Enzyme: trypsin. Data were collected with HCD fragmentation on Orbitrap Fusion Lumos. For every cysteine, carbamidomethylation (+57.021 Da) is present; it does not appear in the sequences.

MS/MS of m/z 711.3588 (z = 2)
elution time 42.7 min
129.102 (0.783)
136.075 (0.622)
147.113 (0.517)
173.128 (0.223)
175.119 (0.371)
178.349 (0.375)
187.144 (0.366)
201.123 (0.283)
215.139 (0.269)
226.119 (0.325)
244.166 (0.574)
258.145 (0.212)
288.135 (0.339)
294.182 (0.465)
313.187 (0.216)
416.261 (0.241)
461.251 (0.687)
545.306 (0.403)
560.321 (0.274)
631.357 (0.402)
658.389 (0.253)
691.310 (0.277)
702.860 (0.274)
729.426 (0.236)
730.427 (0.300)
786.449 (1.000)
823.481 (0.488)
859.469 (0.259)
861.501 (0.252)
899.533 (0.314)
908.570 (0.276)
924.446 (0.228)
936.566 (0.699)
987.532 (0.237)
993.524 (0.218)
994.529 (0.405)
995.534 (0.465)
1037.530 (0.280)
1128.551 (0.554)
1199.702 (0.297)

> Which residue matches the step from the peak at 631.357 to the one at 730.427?
The step is 99.070; valine (V) has residue mass 99.068 and matches it.

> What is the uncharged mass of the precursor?
1420.703 Da [(m/z − 1.00728) × 2].

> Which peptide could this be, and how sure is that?
ASFEQEVAVWQK
Certainty: very high

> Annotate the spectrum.
129.10 y1-H2O | 147.11 y1 | 258.15 y2-NH3 | 288.14 b3-H2O | 461.25 y3 | 560.32 y4 | 631.36 y5 | 730.43 y6 | 859.47 y7 | 987.53 y8

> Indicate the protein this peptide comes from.
(thale cress) hypothetical protein (AT9943_LOCUS14375, A0A7G2EX61), residues 130 to 141 (other genes whose proteins hold it: 2).

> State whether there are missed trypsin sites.
No, none.

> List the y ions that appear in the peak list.
y1, y3, y4, y5, y6, y7 and y8.

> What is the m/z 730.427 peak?
m/z 730.427 is labelled y6, which refers to the last 6 residues (VAVWQK), charge 1+.